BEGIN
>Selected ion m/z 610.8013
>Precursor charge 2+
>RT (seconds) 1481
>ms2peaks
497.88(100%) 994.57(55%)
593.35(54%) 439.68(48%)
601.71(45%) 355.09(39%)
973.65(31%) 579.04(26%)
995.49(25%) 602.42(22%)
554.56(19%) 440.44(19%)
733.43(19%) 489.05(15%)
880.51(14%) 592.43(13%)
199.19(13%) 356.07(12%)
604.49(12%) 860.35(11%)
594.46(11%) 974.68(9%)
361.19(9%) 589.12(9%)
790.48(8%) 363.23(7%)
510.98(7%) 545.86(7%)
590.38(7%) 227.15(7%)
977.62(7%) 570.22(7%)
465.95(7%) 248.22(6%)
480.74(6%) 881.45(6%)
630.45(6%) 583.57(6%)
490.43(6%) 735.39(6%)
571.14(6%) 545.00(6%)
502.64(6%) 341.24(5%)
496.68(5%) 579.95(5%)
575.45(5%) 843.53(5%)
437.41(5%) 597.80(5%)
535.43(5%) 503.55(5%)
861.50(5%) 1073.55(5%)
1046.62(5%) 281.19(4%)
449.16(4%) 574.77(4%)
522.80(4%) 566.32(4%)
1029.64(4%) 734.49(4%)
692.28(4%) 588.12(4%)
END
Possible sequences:
#1 IINM(ox)ENESVR - 0.99
Elemental formula: C49H85N15O19S | Theoretical neutral mass: 1219.5867 Da | Explained intensity: 45% | Cleavages seen: 8 of 9 | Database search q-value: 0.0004 | Measured neutral mass: 1219.588 Da | Stretches of unproven order: S8-V9
Peak annotations: 361.19: y3 +SVR | 490.43: y4 +E | 604.49: y5 +N | 733.43: y6 +E | 880.51: y7 +M(ox) | 994.57: y8 +N | 497.88: y8²⁺ | 554.56: y9²⁺ +I | 227.15: b2 +II | 341.24: b3 +N | 860.35: b7 | 1046.62: b9 +SV | 489.05: y8-H2O²⁺ | 843.53: b7-NH3 | 1029.64: b9-NH3 | 199.19: a2 | 601.71: parent-H2O²⁺ | 734.49: y6 iso1 | 861.50: b7 iso1 | 881.45: y7 iso1 | 995.49: y8 iso1

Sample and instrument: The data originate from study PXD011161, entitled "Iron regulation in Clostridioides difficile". Organism: Clostridioides difficile 050-P50-2011. The proteins were cleaved with trypsin. Fragmentation: CID; instrument: LTQ Orbitrap Elite. The fragment scans are low resolution (about ±0.5 m/z).